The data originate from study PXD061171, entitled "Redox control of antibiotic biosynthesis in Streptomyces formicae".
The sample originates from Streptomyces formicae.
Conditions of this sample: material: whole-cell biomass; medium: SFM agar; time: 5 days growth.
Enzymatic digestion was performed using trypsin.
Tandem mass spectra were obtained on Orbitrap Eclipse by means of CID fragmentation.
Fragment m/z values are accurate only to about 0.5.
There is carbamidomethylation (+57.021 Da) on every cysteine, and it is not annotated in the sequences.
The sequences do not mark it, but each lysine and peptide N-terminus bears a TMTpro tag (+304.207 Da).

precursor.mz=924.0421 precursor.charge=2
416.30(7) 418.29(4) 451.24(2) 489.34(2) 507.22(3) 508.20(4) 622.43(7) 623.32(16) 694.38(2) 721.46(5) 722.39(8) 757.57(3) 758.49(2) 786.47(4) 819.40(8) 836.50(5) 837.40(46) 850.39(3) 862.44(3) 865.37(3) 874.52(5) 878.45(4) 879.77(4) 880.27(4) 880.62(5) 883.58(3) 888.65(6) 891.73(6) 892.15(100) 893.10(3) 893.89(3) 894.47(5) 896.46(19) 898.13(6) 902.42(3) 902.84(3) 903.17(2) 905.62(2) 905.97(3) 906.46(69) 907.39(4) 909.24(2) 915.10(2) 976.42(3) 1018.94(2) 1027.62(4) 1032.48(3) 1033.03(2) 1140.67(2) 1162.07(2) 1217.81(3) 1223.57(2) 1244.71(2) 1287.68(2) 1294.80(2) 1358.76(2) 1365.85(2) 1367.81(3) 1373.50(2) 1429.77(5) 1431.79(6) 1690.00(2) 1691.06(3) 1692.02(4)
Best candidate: LAAM[+15.9949]LLQGVVDAAVR - 0.90
Modified residues: oxidation on M4; Mass error: +1.4 ppm; Share of listed intensity explained: 12%; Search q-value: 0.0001; Precursor neutral mass: 1846.070 Da; Order not shown by the fragments: A3-M4, L6-Q7, G8-V9, V10-D11, A12-R15
Fragment ions: y4 416.30; b1 418.29; b2 489.34; y8 786.47; y9-18 896.46; y10 1027.62; y11 1140.67; b9 1217.81; y14 1429.77; b11 1431.79